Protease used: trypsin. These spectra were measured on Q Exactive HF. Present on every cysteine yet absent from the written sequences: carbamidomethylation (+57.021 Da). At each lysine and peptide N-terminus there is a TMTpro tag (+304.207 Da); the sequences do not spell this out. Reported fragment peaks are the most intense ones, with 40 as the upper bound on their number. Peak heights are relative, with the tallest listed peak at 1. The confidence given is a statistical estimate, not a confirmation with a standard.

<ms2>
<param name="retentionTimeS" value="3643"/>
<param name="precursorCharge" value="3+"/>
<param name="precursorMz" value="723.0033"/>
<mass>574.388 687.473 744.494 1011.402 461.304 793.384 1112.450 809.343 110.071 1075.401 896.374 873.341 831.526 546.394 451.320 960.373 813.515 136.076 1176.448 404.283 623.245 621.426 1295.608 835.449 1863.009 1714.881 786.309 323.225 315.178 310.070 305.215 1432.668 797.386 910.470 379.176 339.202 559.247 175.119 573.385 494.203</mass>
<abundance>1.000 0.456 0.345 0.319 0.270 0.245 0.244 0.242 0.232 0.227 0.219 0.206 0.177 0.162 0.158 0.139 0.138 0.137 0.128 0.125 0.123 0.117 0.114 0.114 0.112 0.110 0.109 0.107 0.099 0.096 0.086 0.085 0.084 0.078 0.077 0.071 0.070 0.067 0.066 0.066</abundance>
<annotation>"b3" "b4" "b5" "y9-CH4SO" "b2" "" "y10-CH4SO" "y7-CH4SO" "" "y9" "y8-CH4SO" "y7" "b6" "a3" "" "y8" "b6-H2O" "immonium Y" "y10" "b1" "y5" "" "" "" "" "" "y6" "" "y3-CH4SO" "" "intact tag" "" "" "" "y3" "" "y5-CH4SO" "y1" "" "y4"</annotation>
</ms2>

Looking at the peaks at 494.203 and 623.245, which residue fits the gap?
A gap of 129.042 fits glutamate (E), residue mass 129.043.

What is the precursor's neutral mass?
(m/z − 1.00728) × 3 = 2165.988 Da.

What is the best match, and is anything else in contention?
VGLIGSCTN(+0.98)SSYEDM(+15.99)GR
Confidence: 99%
Not ruled out: none in contention

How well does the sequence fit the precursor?
Calc. m/z 723.0037, error -0.6 ppm.